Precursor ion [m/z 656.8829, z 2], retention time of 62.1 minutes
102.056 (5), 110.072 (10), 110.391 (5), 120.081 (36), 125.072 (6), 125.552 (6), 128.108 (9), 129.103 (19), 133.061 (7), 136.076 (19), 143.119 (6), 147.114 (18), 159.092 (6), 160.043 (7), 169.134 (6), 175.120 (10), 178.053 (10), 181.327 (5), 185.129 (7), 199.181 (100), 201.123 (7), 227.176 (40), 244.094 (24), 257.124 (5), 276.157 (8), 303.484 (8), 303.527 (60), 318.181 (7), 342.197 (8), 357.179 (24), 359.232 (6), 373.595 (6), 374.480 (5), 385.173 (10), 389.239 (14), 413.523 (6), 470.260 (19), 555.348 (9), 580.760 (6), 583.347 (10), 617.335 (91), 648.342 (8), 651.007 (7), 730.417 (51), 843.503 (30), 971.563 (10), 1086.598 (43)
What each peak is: {"147.11": "y1 +K", "276.16": "y2 +E", "389.24": "y3 +L", "617.34": "y5 +PM", "730.42": "y6 +L", "843.50": "y7 +I", "971.56": "y8 +Q", "1086.60": "y9 +D", "227.18": "b2 +LL", "470.26": "b4 +DQ", "583.35": "b5 +I", "129.10": "y1-H2O", "199.18": "a2", "555.35": "a5", "244.09": "internal DQ", "357.18": "internal LDQ", "102.06": "E immonium"}
Putative IDs:
  LLDQILPMLEK [near certain, 99%]
Error: +3.1 ppm; Explained intensity: 63%; Bond coverage: 8 of 10; Neutral mass: 1311.751 Da

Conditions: Sample origin: Cohnella sp. Sample conditions: strain: 56 VKM B-36720; genome: JAZDQE000000000; material: culture supernatant (secretome); extract: in-gel tryptic digest. Enzyme used for proteolysis: trypsin. For these measurements the instrument was Q Exactive HF and fragmentation was done by HCD.